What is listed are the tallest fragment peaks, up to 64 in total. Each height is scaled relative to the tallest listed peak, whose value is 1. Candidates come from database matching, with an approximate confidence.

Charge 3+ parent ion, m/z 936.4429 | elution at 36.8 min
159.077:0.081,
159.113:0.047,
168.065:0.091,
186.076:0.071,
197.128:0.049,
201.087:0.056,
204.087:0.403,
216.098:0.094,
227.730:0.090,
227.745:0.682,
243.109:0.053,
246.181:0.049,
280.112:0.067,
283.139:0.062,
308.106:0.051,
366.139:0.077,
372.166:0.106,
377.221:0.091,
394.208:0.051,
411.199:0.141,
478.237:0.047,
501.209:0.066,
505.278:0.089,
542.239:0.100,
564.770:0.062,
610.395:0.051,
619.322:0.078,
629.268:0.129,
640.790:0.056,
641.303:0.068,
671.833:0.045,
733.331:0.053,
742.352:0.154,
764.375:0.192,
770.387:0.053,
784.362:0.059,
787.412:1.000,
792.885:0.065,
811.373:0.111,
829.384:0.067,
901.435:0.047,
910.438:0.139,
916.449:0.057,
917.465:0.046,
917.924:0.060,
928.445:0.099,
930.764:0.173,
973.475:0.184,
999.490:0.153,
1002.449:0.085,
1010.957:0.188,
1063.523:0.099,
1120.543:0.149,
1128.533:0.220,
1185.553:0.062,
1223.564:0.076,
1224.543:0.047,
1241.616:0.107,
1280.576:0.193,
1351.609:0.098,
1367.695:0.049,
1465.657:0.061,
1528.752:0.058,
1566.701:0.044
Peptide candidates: {"AYHEQLSVAEITNAC[Carbamidomethyl]FE[Carbamidomethyl]PANQMVK": "90%"}
PTMs: carbamidomethylation on C15 and carbamidomethylation on E17 | Elemental formula: C121H187N33O40S2 | Theoretical neutral mass: 2806.3055 Da | Bonds covered: 19 of 23 | Measured neutral mass: 2806.307 Da | Residues the ladder does not order: A1-H3, P18-A19, V23-K24
Peaks accounted for:
mz,ion
246.181,y2
377.221,y3
505.278,y4
619.322,y5
787.412,y7
394.208,y7²⁺
973.475,y8
1120.543,y9
1280.576,y10
640.790,y10²⁺
1351.609,y11
1465.657,y12
733.331,y12²⁺
1566.701,y13
372.166,b3
501.209,b4
629.268,b5
742.352,b6
829.384,b7
928.445,b8
999.490,b9
1128.533,b10
564.770,b10²⁺
1241.616,b11
671.833,b12²⁺
764.375,b14²⁺
917.924,b16²⁺
1010.957,b17²⁺
770.387,y7-NH3
478.237,y8-H2O²⁺
811.373,b7-H2O
910.438,b8-H2O
1002.449,b17-NH3²⁺
930.764,precursor-NH3³⁺
201.087,internal-AE
216.098,internal-TN
243.109,internal-NQ
280.112,internal-C[Carbamidomethyl]F-CO
283.139,internal-PAN
308.106,internal-C[Carbamidomethyl]F
411.199,internal-PANQ
542.239,internal-PANQM
641.303,internal-PANQMV

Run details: Proteins were digested with trypsin. Fragmentation mode: HCD.